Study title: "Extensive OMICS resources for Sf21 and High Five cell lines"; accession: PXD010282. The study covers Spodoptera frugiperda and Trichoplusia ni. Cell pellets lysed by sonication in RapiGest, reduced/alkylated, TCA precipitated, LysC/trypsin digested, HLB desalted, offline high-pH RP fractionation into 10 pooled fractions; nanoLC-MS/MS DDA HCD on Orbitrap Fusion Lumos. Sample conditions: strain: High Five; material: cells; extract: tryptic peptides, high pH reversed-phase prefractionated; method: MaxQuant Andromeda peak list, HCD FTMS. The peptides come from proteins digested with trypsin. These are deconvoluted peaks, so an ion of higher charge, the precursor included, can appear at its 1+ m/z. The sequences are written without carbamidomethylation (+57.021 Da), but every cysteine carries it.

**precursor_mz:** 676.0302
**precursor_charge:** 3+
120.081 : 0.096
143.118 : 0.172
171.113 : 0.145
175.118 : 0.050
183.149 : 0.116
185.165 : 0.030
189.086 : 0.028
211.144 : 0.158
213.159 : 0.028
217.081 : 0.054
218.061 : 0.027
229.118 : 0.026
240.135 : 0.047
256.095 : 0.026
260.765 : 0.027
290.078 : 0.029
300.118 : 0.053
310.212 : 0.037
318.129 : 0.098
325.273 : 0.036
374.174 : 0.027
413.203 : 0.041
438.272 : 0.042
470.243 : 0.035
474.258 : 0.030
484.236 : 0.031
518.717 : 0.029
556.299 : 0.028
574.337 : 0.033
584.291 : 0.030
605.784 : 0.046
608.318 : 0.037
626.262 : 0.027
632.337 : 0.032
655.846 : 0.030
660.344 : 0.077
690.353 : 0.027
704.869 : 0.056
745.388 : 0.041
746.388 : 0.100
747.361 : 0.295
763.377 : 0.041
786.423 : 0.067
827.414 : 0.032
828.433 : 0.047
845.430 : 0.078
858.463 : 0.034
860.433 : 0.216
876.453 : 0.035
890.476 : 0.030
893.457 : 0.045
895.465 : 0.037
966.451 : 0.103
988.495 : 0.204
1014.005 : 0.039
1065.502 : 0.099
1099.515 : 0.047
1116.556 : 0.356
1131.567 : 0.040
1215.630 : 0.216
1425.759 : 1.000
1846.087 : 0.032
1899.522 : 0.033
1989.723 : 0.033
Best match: VASETLPLVQQLYNSHAR - 99%
Formula: C89H144N26O28
Calculated monoisotopic mass: 2025.0643 Da
Precursor mass error: +2.2 ppm
Explained intensity: 69%
Backbone bonds with an ion: 10 of 17
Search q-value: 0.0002
Protein match: Uncharacterized protein LOC113494126 isoform X1 (LOC113494126, A0A7E5VIJ3)
Location: 7267-7284
Ion assignments:
175.118 y1
470.243 y4
584.291 y5
747.361 y6
374.174 y6^2
860.433 y7
988.495 y8
1116.556 y9
1215.630 y10
608.318 y10^2
1425.759 y12
171.113 b2
1099.515 y9-NH3
655.846 y11-H2O^2
704.869 y12-NH3^2
876.453 y15-NH3^2
240.135 b3-H2O
143.118 a2
183.149 internal LP-CO
185.165 internal LV-CO
189.086 internal SE-CO
211.144 internal LP
213.159 internal LV
217.081 internal SE
300.118 internal SET-H2O
310.212 internal PLV
318.129 internal SET
438.272 internal PLVQ